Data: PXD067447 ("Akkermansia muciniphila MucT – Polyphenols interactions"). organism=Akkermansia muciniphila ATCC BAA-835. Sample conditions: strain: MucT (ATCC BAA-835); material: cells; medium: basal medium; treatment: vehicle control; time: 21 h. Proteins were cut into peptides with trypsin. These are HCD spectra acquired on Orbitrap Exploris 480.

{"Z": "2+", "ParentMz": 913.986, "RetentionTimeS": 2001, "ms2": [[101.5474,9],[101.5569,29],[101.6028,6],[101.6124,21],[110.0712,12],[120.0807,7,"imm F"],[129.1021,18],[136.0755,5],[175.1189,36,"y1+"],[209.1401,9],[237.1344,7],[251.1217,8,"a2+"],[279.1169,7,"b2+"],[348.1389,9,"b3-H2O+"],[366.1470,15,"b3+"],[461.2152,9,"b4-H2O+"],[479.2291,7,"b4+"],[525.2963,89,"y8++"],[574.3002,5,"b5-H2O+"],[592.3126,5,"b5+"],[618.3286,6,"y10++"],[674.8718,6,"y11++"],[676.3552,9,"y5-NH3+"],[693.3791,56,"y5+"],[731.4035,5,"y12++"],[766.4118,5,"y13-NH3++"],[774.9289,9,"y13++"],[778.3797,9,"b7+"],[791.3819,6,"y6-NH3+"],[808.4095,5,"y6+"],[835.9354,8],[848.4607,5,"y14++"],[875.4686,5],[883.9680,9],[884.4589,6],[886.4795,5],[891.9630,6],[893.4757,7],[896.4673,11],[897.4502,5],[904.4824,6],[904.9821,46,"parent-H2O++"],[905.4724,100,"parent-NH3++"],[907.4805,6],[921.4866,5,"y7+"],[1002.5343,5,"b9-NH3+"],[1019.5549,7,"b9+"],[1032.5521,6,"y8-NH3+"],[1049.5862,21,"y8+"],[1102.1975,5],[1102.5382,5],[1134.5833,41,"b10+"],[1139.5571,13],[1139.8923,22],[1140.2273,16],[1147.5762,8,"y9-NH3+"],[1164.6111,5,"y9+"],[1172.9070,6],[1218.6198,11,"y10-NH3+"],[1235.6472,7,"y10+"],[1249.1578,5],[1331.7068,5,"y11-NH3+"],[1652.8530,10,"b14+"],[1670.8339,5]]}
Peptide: MFSLLADKLDNTFRR
Assignment confidence: 0.99
Alternative assignments: none found
Elemental formula: C81H131N23O23S; Intensity explained: 69%; Backbone bonds with an ion: 11 of 14; From protein: Signal recognition particle protein (ffh, B2UPS9); Taxon: Akkermansia muciniphila; Observed mass: 1825.957 Da; Residues whose order the peaks leave open: N11-R14